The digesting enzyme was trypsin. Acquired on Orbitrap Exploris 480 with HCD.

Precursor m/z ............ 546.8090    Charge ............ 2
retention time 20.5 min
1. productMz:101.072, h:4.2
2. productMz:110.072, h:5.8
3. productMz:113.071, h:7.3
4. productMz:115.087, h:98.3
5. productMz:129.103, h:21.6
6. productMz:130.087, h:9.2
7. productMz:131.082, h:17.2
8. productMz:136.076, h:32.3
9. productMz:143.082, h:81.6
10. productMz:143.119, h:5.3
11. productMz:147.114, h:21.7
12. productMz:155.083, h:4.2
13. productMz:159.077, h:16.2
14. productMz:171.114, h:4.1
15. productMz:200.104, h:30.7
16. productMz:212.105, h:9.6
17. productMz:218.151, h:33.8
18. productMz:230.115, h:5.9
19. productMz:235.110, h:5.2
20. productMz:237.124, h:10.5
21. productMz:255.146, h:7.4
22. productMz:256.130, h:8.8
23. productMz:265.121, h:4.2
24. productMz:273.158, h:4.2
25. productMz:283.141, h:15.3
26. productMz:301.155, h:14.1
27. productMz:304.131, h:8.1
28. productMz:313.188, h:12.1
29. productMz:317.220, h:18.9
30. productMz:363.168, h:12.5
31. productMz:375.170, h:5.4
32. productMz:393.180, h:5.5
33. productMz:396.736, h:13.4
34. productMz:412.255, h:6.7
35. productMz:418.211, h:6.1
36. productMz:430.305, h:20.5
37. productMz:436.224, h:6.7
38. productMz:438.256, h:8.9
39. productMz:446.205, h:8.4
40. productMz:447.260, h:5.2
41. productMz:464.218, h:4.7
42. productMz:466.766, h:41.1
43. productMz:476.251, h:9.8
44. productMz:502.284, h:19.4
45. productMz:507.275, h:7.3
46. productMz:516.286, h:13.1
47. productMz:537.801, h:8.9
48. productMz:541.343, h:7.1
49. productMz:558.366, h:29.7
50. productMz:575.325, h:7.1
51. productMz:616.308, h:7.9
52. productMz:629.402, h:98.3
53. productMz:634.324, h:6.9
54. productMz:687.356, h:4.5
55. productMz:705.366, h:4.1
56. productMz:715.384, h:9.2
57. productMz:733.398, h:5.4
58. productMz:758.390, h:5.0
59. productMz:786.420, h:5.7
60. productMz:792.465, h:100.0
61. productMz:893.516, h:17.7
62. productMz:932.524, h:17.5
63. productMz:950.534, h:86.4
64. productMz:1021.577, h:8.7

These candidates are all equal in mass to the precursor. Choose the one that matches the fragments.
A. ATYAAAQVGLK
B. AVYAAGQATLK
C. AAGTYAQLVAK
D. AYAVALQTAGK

AAGTYAQLVAK, candidate C. Matching b and y ions: 3 for A, 4 for B, 16 for C and 4 for D.

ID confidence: confident, 99%
Fragment ions:
147.114  y(1)
218.151  y(2)
317.220  y(3)
430.305  y(4)
558.366  y(5)
629.402  y(6)
792.465  y(7)
396.736  y(7)^2
893.516  y(8)
447.260  y(8)^2
950.534  y(9)
1021.577  y(10)
143.082  b(2)
200.104  b(3)
301.155  b(4)
464.218  b(5)
129.103  y(1)-18
130.087  y(1)-17
541.343  y(5)-17
438.256  y(8)-18^2
932.524  y(9)-18
466.766  y(9)-18^2
502.284  y(10)-18^2
283.141  b(4)-18
446.205  b(5)-18
758.390  b(8)-18
115.087  a(2)
273.158  a(4)
436.224  a(5)
537.801  p-18^2
131.082  int. GT-28
143.119  int. VA-28
159.077  int. GT
171.114  int. VA
212.105  int. AGT-18
230.115  int. AGT
235.110  int. YA
237.124  int. TY-28
265.121  int. TY
313.188  int. AQL
363.168  int. YAQ
393.180  int. AGTY
412.255  int. AQLV
476.251  int. YAQL
101.072  imm. Q
136.076  imm. Y